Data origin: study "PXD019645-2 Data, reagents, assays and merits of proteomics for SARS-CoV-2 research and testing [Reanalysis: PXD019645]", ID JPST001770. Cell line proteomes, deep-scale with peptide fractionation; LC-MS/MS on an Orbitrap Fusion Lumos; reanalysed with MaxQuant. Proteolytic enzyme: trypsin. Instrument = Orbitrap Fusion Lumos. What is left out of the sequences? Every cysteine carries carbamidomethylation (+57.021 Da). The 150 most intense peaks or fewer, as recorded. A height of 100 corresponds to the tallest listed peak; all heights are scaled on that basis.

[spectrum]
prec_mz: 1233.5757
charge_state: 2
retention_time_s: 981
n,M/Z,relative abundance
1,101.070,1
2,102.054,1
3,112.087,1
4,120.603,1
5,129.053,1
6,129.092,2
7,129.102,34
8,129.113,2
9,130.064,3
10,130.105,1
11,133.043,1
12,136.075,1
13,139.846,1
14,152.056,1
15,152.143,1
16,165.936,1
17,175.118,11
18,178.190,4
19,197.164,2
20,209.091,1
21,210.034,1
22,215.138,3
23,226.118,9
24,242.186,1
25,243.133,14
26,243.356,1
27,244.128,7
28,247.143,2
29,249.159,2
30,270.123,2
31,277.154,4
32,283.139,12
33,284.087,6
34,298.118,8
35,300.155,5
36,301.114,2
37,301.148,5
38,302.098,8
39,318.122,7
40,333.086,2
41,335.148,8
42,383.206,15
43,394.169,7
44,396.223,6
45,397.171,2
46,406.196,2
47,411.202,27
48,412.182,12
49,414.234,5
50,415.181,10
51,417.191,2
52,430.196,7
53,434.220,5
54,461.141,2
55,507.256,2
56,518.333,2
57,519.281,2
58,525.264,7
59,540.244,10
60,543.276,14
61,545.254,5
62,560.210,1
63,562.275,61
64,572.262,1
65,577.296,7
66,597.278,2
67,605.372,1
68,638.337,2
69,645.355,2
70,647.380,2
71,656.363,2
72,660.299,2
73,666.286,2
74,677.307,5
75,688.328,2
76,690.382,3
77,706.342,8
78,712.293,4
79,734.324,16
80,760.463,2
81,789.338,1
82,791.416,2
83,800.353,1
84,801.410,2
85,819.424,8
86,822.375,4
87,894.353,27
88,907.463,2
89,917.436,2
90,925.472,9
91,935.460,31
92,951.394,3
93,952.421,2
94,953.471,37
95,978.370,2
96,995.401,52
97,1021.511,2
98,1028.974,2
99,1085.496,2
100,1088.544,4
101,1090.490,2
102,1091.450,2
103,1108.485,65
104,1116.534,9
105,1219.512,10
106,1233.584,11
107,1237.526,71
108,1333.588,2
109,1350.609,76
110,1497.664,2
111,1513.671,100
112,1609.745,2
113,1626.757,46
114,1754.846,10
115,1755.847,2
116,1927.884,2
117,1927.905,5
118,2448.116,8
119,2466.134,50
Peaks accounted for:
175.118 y1
335.148 y2
434.220 y3
562.275 y4
677.307 y5
734.324 y6
894.353 y7
995.401 y8
1108.485 y9
1237.526 y10
1350.609 y11
1513.671 y12
1626.757 y13
1754.846 y14
298.118 b2
411.202 b3
540.244 b4
712.293 b6
953.471 b8
1116.534 b9
318.122 y2-NH3
417.191 y3-NH3
545.254 y4-NH3
978.370 y8-NH3
1091.450 y9-NH3
1219.512 y10-H2O
1333.588 y11-NH3
1609.745 y13-NH3
822.375 b7-H2O
270.123 a2
383.206 a3
925.472 a8
1088.544 a9
2466.134 prec
215.138 internal-LT
242.186 internal-KL
243.133 internal-IE
244.128 internal-DK
249.159 internal-LY-CO
277.154 internal-LY
284.087 internal-EGD-H2O
300.155 internal-IEG
301.114 internal-GDQ
301.148 internal-GDK
302.098 internal-EGD
333.086 internal-CGD
406.196 internal-YLE
414.234 internal-GDKL
415.181 internal-IEGD
461.141 internal-CGDQ
518.333 internal-KLYL
519.281 internal-LYLE
101.070 immonium Q
102.054 immonium E
112.087 immonium R-NH3
129.113 immonium R
133.043 immonium C(cam)
136.075 immonium Y
1755.847 y14 13C
Sequence: [Gln->pyro-Glu]-QWIEGDKLYLELTCGDQVCR
Estimated probability: 99%
Mods: cyclisation to pyroglutamate on the N-terminus | Precursor error: +0.5 ppm | Share of listed intensity explained: 77% | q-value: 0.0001 | Observed mass: 2465.137 Da | Residues the ladder does not order: Q1-W2, G5-D6